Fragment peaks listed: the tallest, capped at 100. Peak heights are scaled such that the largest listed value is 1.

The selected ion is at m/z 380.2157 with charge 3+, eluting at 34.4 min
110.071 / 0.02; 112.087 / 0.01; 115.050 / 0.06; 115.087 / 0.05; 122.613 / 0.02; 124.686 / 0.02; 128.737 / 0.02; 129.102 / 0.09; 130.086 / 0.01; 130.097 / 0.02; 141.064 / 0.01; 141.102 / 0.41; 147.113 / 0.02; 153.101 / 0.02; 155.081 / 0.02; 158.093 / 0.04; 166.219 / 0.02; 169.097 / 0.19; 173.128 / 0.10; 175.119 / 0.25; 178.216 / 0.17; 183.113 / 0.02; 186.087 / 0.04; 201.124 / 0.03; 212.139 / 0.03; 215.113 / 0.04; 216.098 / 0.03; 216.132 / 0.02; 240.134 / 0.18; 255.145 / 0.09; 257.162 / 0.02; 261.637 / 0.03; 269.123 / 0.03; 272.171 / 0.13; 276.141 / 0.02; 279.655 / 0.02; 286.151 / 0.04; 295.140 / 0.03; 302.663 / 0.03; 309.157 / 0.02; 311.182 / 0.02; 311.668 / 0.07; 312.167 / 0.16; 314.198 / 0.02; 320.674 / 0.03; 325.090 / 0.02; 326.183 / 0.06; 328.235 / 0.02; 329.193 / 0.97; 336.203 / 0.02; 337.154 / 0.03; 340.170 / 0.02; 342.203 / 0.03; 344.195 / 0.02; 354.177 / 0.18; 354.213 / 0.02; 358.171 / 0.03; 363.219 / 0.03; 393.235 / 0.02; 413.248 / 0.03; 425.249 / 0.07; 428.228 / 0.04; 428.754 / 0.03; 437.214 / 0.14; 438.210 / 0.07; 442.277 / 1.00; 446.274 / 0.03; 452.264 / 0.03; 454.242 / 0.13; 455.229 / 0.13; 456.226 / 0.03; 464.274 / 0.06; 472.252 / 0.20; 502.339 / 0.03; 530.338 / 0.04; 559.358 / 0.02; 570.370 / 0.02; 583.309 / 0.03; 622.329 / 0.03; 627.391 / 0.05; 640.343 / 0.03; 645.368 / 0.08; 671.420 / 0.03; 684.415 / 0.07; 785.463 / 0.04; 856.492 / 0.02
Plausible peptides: {"PAANTK[GG]IGPR": 0.99}
Chemical formula: C48H83N17O15; Share of listed intensity explained: 66%; Bonds covered: 8 of 9; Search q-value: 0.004; Protein: Small ribosomal subunit protein eS8 (RPS8, P62241); Location: 32-41; Neutral mass: 1137.625 Da
Fragment ions: y1 175.119; y2 272.171; y3 329.193; y4 442.277; y5 684.415; y6 785.463; y6^2+ 393.235; b2 169.097; b3 240.134; b4 354.177; b5 455.229; y1-NH3 158.093; y2-NH3 255.145; y3-H2O 311.182; y3-NH3 312.167; y4-NH3 425.249; b4-NH3 337.154; b5-H2O 437.214; a2 141.102; a3 212.139; a4 326.183; internal-GP 155.081; internal-AN 186.087; internal-NT 216.098; internal-TK[GG] 344.195; internal-AANT 358.171; internal-K[GG]IG 413.248; R-NH3 immonium 112.087

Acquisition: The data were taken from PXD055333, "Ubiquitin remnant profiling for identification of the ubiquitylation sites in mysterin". Origin (species): Homo sapiens. Sample conditions: strain: HEK293T; material: cells; genotype: mysterin wild type overexpression; extract: K-ε-GG ubiquitin remnant peptide enrichment. Enzyme: trypsin. Spectra from Orbitrap Fusion Lumos, fragmentation method HCD.